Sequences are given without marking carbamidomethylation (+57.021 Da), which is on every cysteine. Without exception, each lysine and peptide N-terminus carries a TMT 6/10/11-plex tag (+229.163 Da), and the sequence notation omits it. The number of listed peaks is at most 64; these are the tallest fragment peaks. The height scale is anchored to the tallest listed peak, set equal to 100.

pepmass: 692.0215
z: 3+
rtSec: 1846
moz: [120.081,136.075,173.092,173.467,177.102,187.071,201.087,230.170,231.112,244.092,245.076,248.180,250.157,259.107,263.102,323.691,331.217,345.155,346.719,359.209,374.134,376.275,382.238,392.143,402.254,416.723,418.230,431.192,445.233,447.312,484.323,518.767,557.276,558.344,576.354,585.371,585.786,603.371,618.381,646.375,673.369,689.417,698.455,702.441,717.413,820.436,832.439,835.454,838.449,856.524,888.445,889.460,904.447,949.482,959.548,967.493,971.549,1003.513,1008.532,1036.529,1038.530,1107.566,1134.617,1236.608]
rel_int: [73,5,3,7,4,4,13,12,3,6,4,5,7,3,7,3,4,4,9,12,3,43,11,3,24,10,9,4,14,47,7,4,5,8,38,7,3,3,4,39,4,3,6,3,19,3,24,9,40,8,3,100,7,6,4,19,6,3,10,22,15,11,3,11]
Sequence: TAPFADGFAEFDEAK, 99%
Modifications: only the fixed ones | Theoretical neutral mass: 2073.0461 Da | Error: -1.6 ppm | Explained intensity: 77% | Bond coverage: 12 of 14 | Source protein: Tubulin gamma chain (CTHT_0046010, G0S9I5) | Protein positions: 411-425 | Taxon: Chaetomium thermophilum | Neutral mass: 2073.043 Da | Residues whose order the peaks leave open: P3-F4, F11-D12
Fragment annotation: 120.081 imm. F; 173.092 int(AE-CO); 187.071 int(AD); 201.087 int(AE); 230.170 cleaved tag; 244.092 int(ADG); 245.076 int(DE); 263.102 int(FD); 331.217 b1; 374.134 int(EFD-H2O); 376.275 y1; 392.143 int(EFD); 402.254 b2; 431.192 int(PFAD); 447.312 y2; 558.344 y3-H2O; 576.354 y3; 618.381 a4; 646.375 b4; 673.369 y4-H2O; 689.417 a5; 717.413 b5; 820.436 y5-H2O; 832.439 b6; 838.449 y5; 889.460 b7; 949.482 y6-H2O; 967.493 y6; 1008.532 a8; 1036.529 b8; 1038.530 y7; 1107.566 b9; 1236.608 b10

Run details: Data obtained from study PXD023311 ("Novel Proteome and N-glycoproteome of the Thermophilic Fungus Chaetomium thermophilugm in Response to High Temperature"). Species: Thermochaetoides thermophila. Sample details: strain: CGMCC 3.17990; material: mycelium; medium: CCM medium; time: 3 days growth; temperature: 30, 50 and 55 °C mixed in one TMT set; fraction: 9. enzyme=trypsin. How were the spectra acquired? On Q Exactive Plus, using HCD.